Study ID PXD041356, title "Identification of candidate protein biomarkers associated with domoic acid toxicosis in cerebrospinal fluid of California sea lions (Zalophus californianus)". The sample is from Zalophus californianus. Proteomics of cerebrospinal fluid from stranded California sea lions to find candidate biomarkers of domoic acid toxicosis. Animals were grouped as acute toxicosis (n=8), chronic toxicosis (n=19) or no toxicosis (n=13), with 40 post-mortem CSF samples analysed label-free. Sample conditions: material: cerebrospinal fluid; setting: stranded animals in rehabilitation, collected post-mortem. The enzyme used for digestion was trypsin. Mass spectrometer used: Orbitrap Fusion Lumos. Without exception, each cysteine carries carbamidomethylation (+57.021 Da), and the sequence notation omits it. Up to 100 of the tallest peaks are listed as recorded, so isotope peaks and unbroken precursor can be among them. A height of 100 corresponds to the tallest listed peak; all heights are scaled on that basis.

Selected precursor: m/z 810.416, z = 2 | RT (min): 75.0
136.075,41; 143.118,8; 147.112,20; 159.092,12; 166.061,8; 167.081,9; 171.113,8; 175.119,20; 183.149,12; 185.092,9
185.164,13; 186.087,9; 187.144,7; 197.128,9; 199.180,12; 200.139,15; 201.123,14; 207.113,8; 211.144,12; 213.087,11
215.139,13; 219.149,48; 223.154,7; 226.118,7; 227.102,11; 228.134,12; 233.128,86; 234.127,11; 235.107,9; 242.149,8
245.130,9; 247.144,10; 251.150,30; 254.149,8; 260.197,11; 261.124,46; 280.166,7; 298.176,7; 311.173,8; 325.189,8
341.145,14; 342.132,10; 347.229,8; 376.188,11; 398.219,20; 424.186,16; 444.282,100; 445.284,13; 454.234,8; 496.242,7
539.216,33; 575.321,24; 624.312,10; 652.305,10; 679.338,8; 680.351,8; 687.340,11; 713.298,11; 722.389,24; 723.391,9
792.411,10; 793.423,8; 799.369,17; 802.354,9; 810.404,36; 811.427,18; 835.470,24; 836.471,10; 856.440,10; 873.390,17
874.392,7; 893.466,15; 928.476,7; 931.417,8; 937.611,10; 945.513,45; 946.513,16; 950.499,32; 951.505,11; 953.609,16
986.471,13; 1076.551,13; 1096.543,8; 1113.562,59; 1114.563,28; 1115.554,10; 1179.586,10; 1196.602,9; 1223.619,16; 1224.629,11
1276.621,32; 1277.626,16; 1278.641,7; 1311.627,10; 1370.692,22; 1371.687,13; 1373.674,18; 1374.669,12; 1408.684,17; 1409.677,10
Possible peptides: {"FVPYYDLFMPSLK": 0.75, "FVPYYDIFMPSLK": 0.20}
I/L variants: identical fragment masses.
Precursor neutral mass: 1618.817 Da
Ion assignments, taking the likeliest candidate: 444.282 (y4), 1113.562 (y9), 219.149 (a2), 136.075 (immonium Y), 539.216 (internal PYYD), 950.499 (y8), 1276.621 (y10), 1114.563 (y9 iso1), 575.321 (y5), 722.389 (y6), 835.470 (y7), 147.112 (y1), 1373.674 (y11), 799.369 (internal PYYDLF), 1277.626 (y10 iso1), 424.186 (internal PYY), 445.284 (y4 iso1), 1374.669 (y11 iso1), 687.340 (y11 2+), 951.505 (y8 iso1), 376.188 (internal DLF), 260.197 (y2), 247.144 (b2), 836.471 (y7 iso1), 652.305 (b5-H2O), 723.391 (y6 iso1), 347.229 (y3), 1096.543 (y9-NH3), 298.176 (internal PSL), 280.166 (internal PSL-H2O)